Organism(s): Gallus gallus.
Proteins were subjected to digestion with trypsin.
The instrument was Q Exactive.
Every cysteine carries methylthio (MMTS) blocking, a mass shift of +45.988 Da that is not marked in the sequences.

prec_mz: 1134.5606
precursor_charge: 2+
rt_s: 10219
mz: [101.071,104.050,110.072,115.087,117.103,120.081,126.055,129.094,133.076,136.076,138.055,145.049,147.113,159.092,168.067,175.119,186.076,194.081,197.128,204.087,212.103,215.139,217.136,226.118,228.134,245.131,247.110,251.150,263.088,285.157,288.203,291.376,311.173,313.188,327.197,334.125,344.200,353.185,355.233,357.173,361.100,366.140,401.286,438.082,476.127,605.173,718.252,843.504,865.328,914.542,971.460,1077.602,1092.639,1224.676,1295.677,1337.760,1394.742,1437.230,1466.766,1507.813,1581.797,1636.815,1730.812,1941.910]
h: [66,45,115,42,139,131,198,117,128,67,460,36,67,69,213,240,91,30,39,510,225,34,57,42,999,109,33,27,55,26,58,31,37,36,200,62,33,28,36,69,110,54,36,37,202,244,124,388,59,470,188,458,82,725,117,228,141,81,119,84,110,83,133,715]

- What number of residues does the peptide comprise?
  Residues: 20.

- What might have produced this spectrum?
  VQVPNCDEIFYAGTGNLLLR
Confidence: near certain

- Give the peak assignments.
  101.071 → Q immonium
120.081 → F immonium
136.076 → Y immonium
175.119 → y1
197.128 → VP internal
212.103 → PN internal
228.134 → b2
285.157 → GNL internal
288.203 → y2
311.173 → VPN internal
327.197 → b3
361.100 → PNC internal
401.286 → y3
476.127 → PNCD internal
605.173 → PNCDE internal
718.252 → PNCDEI internal
843.504 → y8
914.542 → y9
971.460 → y17(2+)
1077.602 → y10
1224.676 → y11
1337.760 → y12
1581.797 → y14
1730.812 → y15
1941.910 → y17

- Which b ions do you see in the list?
  b2 and b3.

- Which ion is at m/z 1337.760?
  The signal at m/z 1337.760 is annotated y12: the last 12 residues (IFYAGTGNLLLR), charge 1+.

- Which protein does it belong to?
  Coatomer subunit alpha (COPA, H9L3L2), residues 448 to 467 (shared; other genes: 1).